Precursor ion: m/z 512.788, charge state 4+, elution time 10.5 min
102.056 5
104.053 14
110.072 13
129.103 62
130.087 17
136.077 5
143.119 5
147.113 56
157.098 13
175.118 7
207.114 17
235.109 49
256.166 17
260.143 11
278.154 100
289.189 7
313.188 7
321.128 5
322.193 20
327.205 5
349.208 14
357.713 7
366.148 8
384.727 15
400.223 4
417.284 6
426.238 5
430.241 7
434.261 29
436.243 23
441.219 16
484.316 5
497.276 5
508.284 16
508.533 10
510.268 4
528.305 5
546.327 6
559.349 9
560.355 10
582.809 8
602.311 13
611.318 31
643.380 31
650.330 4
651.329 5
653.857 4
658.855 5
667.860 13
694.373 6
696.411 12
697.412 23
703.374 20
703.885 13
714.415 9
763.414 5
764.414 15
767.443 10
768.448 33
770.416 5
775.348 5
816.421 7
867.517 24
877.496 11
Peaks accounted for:
102.056 a1
110.072 Imm-H
129.103 y1-H2O
130.087 y1-NH3
147.113 y1
289.189 y3
313.188 y6-H2O^2
322.193 y6^2
357.713 y7^2
400.223 internal EKAA
417.284 y4
426.238 internal APEK
497.276 internal PEKAA
508.284 parent-H2O^4
508.533 parent-NH3^4
510.268 b4-H2O
546.327 y5
582.809 b9^2
602.311 b10-H2O^2
611.318 b10^2
643.380 y6
658.855 b11-H2O^2
667.860 b11^2
694.373 b12-H2O^2
696.411 y7-H2O
703.374 b12^2
714.415 y7
770.416 b6
816.421 b14^2
Match: EIREIEKEHGIAPEKAAK, 99%
Modifications: none
Molecular formula: C89H150N26O29
Calculated mass: 2047.1062 Da
Explained intensity: 43%
Bond coverage: 9 of 17
Protein's organism: Nitratidesulfovibrio vulgaris
Observed mass: 2047.123 Da
Residues the ladder does not order: E1-E6, K7-H9
Probable co-eluting peptide: GVVAHGELLK, charge 2, m/z 511.81; its peaks: b2 157.098, b3 256.166, b4 327.205, y5 559.349, b7 650.330, b8 763.414, y7 767.443

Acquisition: Species listed for the study: Nitratidesulfovibrio vulgaris str. Hildenborough and Methanococcus maripaludis S2. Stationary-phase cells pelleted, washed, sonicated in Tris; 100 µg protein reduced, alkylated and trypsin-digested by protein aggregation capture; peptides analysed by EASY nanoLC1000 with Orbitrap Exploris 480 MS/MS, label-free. Digestion enzyme: trypsin. Instrument: Orbitrap Exploris 480, HCD.